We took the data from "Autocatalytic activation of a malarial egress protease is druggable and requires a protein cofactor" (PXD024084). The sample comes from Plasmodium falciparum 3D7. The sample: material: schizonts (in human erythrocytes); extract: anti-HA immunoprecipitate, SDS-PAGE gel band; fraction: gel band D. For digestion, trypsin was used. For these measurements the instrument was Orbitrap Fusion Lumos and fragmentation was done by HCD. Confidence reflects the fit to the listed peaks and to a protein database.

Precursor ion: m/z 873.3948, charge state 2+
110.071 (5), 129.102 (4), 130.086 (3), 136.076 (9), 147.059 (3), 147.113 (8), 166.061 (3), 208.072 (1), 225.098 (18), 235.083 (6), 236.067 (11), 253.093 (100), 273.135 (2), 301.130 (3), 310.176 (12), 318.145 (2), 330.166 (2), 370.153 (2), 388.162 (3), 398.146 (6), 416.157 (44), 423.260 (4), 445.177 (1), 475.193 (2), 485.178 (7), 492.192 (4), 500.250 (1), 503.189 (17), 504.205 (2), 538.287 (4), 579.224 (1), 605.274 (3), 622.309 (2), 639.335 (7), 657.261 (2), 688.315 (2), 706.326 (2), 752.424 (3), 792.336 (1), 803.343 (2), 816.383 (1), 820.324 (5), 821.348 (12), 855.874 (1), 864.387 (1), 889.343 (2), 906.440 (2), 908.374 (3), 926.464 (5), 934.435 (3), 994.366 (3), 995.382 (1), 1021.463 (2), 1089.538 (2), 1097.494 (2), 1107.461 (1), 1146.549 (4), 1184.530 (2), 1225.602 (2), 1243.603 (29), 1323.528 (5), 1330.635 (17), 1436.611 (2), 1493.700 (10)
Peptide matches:
  DHYSPGYC[+71.0371]LTDLYK (probable, 90%)
Modified residues: propionamide on C8
Elemental formula: C79H112N18O25S
Calculated monoisotopic mass: 1744.7767 Da
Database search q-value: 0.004
Protein match: Serine-repeat antigen protein 6 (SERA6, Q9TY96)
Residues: 1009-1022
Residues the ladder does not order: D1-H2
Fragment ions:
110.071 5 Imm-H
129.102 4 y(1)-H2O
130.086 3 y(1)-NH3
136.076 9 Imm-Y
147.059 3 ?
147.113 8 y(1)
166.061 3 ?
208.072 1 ?
225.098 18 a(2)
235.083 6 b(2)-H2O
236.067 11 ?
253.093 100 b(2)
273.135 2 internal HY-CO
301.130 3 internal HY
310.176 12 y(2)
318.145 2 internal PGY
330.166 2 internal LTD
370.153 2 ?
388.162 3 a(3)
398.146 6 b(3)-H2O
416.157 44 b(3)
423.260 4 y(3)
445.177 1 ?
475.193 2 a(4)
485.178 7 b(4)-H2O
492.192 4 internal PGYC[+71.0371]
500.250 1 ?
503.189 17 b(4)
504.205 2 ?
538.287 4 y(4)
579.224 1 ?
605.274 3 internal PGYC[+71.0371]L
622.309 2 y(10)++
639.335 7 y(5)
657.261 2 b(6)
688.315 2 ?
706.326 2 internal PGYC[+71.0371]LT
752.424 3 y(6)
792.336 1 a(7)
803.343 2 ?
816.383 1 ?
820.324 5 b(7)
821.348 12 ?
855.874 1 ?
864.387 1 precursor-H2O++
889.343 2 ?
906.440 2 ?
908.374 3 ?
926.464 5 y(7)
934.435 3 ?
994.366 3 b(8)
995.382 1 ?
1021.463 2 ?
1089.538 2 y(8)
1097.494 2 ?
1107.461 1 b(9)
1146.549 4 y(9)
1184.530 2 ?
1225.602 2 y(10)-H2O
1243.603 29 y(10)
1323.528 5 b(11)
1330.635 17 y(11)
1436.611 2 b(12)
1493.700 10 y(12)